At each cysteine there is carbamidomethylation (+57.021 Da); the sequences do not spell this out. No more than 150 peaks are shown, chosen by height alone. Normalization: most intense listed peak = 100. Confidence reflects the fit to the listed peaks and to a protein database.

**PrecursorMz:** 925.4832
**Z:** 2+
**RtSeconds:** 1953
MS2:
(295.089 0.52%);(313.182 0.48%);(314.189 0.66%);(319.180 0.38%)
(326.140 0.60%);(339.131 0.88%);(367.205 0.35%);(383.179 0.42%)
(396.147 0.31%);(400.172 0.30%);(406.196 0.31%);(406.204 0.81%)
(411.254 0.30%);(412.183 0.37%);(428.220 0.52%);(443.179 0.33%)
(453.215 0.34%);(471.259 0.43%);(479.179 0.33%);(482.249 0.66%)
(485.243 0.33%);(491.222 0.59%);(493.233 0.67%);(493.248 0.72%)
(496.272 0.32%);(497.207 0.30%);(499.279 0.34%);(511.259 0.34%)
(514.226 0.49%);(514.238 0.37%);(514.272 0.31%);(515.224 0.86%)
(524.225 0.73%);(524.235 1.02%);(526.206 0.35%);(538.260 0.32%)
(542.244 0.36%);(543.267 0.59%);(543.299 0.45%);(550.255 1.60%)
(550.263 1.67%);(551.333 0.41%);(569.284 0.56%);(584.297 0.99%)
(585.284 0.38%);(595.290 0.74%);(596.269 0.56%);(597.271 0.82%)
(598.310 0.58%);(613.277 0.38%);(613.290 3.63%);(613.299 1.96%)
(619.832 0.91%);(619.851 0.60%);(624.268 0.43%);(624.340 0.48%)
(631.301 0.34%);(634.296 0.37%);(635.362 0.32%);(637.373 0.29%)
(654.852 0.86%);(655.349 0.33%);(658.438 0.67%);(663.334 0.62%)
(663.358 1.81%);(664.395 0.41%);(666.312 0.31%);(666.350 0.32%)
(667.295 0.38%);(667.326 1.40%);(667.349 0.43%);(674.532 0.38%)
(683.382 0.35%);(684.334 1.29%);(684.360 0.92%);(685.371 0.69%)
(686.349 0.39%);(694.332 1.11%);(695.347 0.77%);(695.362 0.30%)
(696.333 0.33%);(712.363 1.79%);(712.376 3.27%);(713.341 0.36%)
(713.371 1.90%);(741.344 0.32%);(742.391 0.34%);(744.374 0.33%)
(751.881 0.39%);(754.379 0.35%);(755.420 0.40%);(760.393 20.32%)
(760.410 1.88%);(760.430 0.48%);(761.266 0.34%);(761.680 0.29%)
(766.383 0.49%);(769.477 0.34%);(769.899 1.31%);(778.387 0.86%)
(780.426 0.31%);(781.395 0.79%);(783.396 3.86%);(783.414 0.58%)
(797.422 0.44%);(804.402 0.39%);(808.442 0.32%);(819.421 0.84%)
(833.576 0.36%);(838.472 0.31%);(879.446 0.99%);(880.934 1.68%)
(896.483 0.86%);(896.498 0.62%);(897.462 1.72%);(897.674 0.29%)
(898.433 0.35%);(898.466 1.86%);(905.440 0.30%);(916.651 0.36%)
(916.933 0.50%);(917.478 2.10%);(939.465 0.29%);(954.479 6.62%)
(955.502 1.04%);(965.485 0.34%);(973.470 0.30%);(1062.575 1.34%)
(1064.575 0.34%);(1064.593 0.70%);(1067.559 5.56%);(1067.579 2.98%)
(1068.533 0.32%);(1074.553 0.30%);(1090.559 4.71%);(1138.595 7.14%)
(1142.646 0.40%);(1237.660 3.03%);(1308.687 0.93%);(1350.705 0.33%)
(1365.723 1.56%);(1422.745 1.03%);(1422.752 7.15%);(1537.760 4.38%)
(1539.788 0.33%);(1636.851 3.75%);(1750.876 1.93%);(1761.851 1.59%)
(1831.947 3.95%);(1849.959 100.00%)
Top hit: VNVN(+0.98)GGAVALGHPLGSSGSR (confident, 98%)
Modifications: deamidation on N4 | Chemical formula: C77H128N26O27 | Theoretical neutral mass: 1848.9442 Da | Intensity explained: 68% | Bonds covered: 17 of 19 | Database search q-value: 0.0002 | Precursor neutral mass: 1848.952 Da | Order not fixed by the main ion series: G18-R20
What each peak is:
| m/z | ion |
|---|---|
| 1849.959 | precursor+ |
| 760.393 | y8+ |
| 1138.595 | y12+ |
| 954.479 | y10+ |
| 1067.559 | y11+ |
| 1090.559 | b12+ |
| 1537.760 | y17+ |
| 783.396 | b9+ |
| 1636.851 | y18+ |
| 613.290 | b7+ |
| 1237.660 | y13+ |
| 1750.876 | y19+ |
| 898.466 | y9+ isotope |
| 712.363 | b8+ |
| 897.462 | y9+ |
| 550.255 | y6+ |
| 1365.723 | y15+ |
| 1422.745 | y16+ |
| 879.446 | b10-NH3+ |
| 1308.687 | y14+ |
| 654.852 | y14++ |
| 896.483 | b10+ |
| 406.204 | y4+ |
| 595.290 | b7-H2O+ |
| 493.233 | y5+ |
| 663.334 | y7+ |
| 596.269 | b7-NH3+ |
| 428.220 | b4+ |
| 766.383 | b17++ |
| 313.182 | b3+ |
| 742.391 | y8-H2O+ |
| 655.349 | y14++ isotope |

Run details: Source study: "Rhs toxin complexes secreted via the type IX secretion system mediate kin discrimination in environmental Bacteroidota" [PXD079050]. Organism: Chryseobacterium nematophagum. Recorded for this sample: material: culture supernatant (secreted proteins); time: overnight culture; extract: TCA precipitation. Protease for the digest: trypsin. These spectra were measured on timsTOF HT.